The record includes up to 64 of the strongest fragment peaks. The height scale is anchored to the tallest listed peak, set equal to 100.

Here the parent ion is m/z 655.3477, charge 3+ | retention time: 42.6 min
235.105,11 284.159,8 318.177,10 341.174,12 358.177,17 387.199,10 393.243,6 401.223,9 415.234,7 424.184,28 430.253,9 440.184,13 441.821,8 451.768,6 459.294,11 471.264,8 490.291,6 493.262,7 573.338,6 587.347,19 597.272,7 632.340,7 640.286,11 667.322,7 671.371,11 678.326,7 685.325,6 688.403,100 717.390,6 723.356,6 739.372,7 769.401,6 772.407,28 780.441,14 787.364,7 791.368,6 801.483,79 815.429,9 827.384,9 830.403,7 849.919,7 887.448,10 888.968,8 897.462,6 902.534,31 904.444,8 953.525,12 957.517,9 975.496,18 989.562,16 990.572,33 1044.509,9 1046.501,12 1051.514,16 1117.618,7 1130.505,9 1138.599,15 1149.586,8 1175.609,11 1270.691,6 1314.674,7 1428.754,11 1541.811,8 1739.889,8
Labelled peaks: y4 at 459.294 | y5 +Q at 587.347 | y6 +T at 688.403 | y7 +L at 801.483 | y8 +T at 902.534 | y8^2 at 451.768 | y9 +S at 989.562 | y11 +GA at 1117.618 | y18^2 at 897.462 | b3 +AVF at 318.177 | b10 at 904.444 | b11 +A at 975.496 | y6-17 at 671.371 | y13-18 at 1270.691 | y15-18 at 1428.754 | y16-18 at 1541.811 | y17-17^2 at 815.429 | y18-17^2 at 888.968 | b4-18 at 387.199 | b8-18 at 772.407 | b9-17 at 830.403 | b12-18 at 1044.509
Candidate: AVFSLGTNGGASTLTQQLAK 0.90
Modified residues: none; Formula: C85H142N24O29; Calculated mass: 1963.0375 Da; Error: -8.2 ppm; Backbone bonds with an ion: 10 of 19; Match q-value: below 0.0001; Precursor neutral mass: 1963.021 Da; Order not fixed by the main ion series: A1-V2, S4-G9, Q17-K20

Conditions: The sample comes from Flavobacterium johnsoniae. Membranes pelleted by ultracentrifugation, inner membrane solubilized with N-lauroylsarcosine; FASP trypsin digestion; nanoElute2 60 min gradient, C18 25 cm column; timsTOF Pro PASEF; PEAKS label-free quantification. Protease: trypsin. Analysis was carried out on timsTOF Pro.